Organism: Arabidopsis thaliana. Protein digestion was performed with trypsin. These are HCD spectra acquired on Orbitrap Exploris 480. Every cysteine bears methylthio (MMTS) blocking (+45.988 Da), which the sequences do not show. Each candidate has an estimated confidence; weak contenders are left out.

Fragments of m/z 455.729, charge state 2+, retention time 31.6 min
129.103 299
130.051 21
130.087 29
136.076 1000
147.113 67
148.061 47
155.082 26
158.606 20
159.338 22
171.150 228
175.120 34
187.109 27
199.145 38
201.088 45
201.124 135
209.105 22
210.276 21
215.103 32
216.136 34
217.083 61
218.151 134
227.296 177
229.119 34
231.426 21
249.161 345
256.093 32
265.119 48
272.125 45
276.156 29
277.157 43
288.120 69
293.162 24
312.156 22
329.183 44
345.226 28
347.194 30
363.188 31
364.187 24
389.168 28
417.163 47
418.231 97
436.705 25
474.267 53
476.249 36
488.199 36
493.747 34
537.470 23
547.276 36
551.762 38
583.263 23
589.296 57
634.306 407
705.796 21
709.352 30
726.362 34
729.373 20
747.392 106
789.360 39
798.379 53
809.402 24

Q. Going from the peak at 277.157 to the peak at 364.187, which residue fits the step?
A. Gap 87.030: serine (S), residue mass 87.032.

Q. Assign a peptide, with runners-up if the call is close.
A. YLSEAEAK
P(correct): 0.99

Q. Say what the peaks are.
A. y1-H2O = 129.103 | y1-NH3 = 130.087 | Imm-Y = 136.076 | y1 = 147.113 | internal EA = 201.088 | y2-NH3 = 201.124 | internal SE = 217.083 | y2 = 218.151 | a2 = 249.161 | internal AEA = 272.125 | b2 = 277.157 | internal SEA = 288.120 | y3-H2O = 329.183 | y3 = 347.194 | b3 = 364.187 | internal SEAE = 417.163 | y4 = 418.231 | y5 = 547.276 | y6 = 634.306 | y7-H2O = 729.373 | y7 = 747.392

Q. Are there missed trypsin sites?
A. None.

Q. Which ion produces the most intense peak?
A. m/z 136.076 = Imm-Y; the immonium ion of tyrosine.